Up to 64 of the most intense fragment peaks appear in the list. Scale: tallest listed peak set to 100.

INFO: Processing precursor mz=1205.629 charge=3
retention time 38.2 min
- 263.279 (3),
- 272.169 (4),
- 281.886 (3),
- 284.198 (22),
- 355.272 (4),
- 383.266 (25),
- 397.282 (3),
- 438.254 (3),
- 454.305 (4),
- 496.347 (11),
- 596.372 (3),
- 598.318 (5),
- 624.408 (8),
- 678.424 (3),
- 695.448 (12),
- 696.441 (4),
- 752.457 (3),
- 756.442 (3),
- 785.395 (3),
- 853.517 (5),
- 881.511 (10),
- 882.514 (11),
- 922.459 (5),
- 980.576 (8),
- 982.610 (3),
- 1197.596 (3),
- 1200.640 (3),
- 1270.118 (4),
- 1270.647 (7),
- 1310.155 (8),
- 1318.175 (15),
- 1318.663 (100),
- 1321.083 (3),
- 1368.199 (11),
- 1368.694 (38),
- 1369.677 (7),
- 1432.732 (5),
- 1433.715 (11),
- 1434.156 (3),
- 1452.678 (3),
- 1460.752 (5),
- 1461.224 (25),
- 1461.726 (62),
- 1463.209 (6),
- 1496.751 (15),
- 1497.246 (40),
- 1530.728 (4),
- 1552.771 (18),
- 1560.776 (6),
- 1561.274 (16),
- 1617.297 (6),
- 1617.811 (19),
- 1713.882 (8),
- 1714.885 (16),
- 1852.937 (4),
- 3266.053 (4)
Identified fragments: [(272.169, "y2"), (756.442, "y8"), (1713.882, "y16"), (1318.175, "y24^2"), (284.198, "b3"), (383.266, "b4"), (496.347, "b5"), (624.408, "b6"), (695.448, "b7"), (752.457, "b8"), (881.511, "b9"), (980.576, "b10"), (678.424, "b7-NH3"), (355.272, "a4"), (853.517, "a9"), (454.305, "internal-LVLQ"), (882.514, "b9 13C"), (1714.885, "y16 13C")]
ID: AVLVLQAGEVPPSINFEHPTPEFAWEGSGLAVPR (confidence 0.90)
Modified residues: none | Molecular formula: C167H252N42O48 | Monoisotopic mass: 3613.8569 Da | Matched intensity: 27% | Bonds covered: 11 of 33 | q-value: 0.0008 | Precursor neutral mass: 3613.865 Da | Order not shown by the fragments: A1-L3, P11-H18, P19-E26, G27-V32, P33-R34

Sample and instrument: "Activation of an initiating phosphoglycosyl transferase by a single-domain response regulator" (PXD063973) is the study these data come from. The sample under study is from Myxococcus xanthus DK 1622. Sample details: strain: DK1622 background; material: cells. The sample was digested using trypsin. Instrument: Orbitrap Exploris 480 (fragmentation by HCD).